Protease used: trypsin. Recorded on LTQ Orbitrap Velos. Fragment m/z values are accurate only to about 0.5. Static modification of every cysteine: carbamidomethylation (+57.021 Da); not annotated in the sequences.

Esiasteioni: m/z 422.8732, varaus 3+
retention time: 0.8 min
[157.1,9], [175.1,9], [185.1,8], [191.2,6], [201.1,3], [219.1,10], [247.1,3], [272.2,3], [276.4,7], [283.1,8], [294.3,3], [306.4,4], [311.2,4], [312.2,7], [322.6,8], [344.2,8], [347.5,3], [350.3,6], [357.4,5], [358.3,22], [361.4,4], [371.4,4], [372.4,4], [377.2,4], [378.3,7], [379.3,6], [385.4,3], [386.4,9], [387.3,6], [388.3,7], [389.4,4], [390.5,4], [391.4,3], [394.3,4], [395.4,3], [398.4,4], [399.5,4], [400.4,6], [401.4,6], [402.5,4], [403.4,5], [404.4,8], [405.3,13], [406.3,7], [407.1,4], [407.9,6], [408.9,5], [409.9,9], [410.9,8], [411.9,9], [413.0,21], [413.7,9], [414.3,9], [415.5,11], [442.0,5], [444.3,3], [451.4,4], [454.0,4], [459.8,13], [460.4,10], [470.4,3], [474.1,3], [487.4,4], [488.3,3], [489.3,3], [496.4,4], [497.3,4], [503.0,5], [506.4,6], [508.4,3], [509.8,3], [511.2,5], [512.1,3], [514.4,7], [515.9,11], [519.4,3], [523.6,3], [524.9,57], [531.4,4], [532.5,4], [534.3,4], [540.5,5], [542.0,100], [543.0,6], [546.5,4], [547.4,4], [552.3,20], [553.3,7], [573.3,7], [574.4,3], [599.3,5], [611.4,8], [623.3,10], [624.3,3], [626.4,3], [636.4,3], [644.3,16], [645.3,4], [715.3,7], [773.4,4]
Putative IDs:
1) AFPQEAAEFTR (99%)
Mods: none
Formula: C57H83N15O18
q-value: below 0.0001
Order not shown by the fragments: A1-F2, P3-Q4, E8-T10
Peak identities: [(175.1, "y1"), (552.3, "y4"), (623.3, "y5"), (524.9, "y9(2+)"), (219.1, "b2"), (444.3, "b4"), (573.3, "b5"), (644.3, "b6"), (322.6, "b6(2+)"), (715.3, "b7"), (358.3, "b7(2+)"), (157.1, "y1-H2O"), (405.3, "y3-H2O"), (515.9, "y9-H2O(2+)"), (413.7, "b8-H2O(2+)"), (191.2, "a2"), (553.3, "y4 M+1"), (574.4, "b5 M+1"), (624.3, "y5 M+1"), (645.3, "b6 M+1")]